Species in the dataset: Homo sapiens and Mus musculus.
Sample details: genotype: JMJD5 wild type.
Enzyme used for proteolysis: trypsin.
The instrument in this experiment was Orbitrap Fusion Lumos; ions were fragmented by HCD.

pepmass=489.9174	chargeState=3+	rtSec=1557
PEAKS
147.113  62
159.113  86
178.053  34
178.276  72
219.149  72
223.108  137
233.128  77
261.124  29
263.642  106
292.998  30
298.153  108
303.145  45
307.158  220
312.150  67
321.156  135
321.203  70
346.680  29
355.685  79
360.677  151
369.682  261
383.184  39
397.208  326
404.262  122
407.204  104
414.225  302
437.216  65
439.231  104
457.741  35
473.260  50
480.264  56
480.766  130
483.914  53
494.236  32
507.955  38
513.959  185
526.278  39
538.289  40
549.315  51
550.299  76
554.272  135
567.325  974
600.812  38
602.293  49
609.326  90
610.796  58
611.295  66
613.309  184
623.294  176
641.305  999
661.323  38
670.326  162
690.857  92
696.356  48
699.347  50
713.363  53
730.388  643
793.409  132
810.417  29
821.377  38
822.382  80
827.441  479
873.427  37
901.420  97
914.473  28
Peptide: SYRFSPYYRTK, probability 99%
Molecular formula: C69H98N18O18
Matched intensity: 70%
Measured neutral mass: 1466.730 Da
Fragment annotation:
147.11	y1
404.26	y3
567.33	y4
730.39	y5
827.44	y6
414.23	y6^2
914.47	y7
457.74	y7^2
609.33	y9^2
690.86	y10^2
407.20	b3
554.27	b4
641.31	b5
321.16	b5^2
369.68	b6^2
901.42	b7
610.80	b9^2
661.32	b10^2
549.32	y4-H2O
550.30	y4-NH3
713.36	y5-NH3
810.42	y6-NH3
600.81	y9-NH3^2
623.29	b5-H2O
312.15	b5-H2O^2
360.68	b6-H2O^2
223.11	a2
526.28	a4
613.31	a5
873.43	a7
483.91	p-H2O^3
233.13	internal PY-CO
261.12	internal PY
611.30	b9^2 isotope